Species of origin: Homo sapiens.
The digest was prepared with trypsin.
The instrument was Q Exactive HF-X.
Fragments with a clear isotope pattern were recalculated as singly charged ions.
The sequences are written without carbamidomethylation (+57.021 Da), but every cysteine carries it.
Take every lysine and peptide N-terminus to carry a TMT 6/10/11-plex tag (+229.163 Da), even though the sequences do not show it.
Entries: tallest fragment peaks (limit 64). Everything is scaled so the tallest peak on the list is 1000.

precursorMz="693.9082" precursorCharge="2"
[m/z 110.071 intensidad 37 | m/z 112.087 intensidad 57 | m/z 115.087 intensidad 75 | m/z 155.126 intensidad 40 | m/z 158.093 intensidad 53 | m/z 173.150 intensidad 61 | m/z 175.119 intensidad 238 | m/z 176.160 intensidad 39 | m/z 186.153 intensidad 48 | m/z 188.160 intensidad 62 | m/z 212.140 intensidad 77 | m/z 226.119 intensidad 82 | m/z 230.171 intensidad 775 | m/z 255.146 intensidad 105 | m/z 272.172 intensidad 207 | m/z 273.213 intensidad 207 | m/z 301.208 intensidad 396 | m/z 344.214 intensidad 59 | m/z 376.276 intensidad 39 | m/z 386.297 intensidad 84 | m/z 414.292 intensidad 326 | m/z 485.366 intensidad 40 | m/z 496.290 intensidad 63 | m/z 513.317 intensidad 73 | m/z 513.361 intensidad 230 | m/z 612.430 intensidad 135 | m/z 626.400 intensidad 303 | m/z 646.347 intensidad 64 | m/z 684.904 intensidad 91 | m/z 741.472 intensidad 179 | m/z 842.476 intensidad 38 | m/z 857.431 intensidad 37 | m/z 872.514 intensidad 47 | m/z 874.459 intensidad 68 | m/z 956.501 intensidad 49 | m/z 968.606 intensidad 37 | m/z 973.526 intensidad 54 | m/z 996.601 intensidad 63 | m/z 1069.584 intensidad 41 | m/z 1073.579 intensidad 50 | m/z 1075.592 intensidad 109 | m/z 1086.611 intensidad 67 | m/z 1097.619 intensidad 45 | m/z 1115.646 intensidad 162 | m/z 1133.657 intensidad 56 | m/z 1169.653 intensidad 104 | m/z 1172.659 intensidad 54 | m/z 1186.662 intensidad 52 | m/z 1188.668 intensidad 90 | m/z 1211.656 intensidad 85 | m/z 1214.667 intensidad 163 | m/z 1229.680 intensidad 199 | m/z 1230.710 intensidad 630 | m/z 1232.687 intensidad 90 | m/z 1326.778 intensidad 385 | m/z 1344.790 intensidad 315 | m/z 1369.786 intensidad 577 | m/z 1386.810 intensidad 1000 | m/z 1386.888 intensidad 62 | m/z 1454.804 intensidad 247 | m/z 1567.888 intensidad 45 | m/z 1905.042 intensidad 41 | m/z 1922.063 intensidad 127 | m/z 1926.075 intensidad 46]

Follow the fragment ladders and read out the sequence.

The precursor at m/z 693.9082, charge 2+, has a neutral mass of 1385.802 Da.

y ladder from the C-terminus, baseline water + proton = 19.018:
y1 175.119: +156.101 = R
y2 272.172: +97.053 = P
y? 646.347: +374.175 = a gap, left open
y? 874.459: +228.112 = perhaps D + L/I, or E + V, or M + P (order unknown)
y? 973.526: +99.067 = V
y? 1086.611: +113.085 = L/I
How far from the last y ion to MH+? 300.20 = A with the terminal +229.16

The b series is read from the N-terminus and starts from a proton (1.007):
b1 301.208: +300.201 = A with the terminal +229.16
b2 414.292: +113.084 = L/I
b3 513.361: +99.069 = V
b4 612.430: +99.069 = V
b5 741.472: +129.042 = E
b6 872.514: +131.042 = M
b8 1115.646: +243.132 = perhaps R + S (order unknown)
Between the last b ion and the whole peptide (MH+ - H2O): 253.15 = perhaps P + R (order unknown)

The steps fix ALVVEM<gap 243.132>PR, where a mass stands for residues that they leave open. L = Leu or Ile.

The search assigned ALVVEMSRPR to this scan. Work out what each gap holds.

243.132 Da is SR, whose residues add up to 243.133.
Total: 1385.802 Da calculated, 1385.802 Da from the precursor.

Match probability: 99%
Peaks accounted for:
112.087	imm. R-NH3
158.093	y1-NH3+
175.119	y1+
230.171	tag ion
255.146	y2-NH3+
272.172	y2+
273.213	a1+
301.208	b1+
386.297	a2+
414.292	b2+
485.366	a3+
513.361	b3+
612.430	b4+
646.347	y5+
684.904	precursor-H2O++
741.472	b5+
857.431	y7-NH3+
872.514	b6+
874.459	y7+
956.501	y8-NH3+
973.526	y8+
1069.584	y9-NH3+
1086.611	y9+
1115.646	b8+
1386.810	precursor+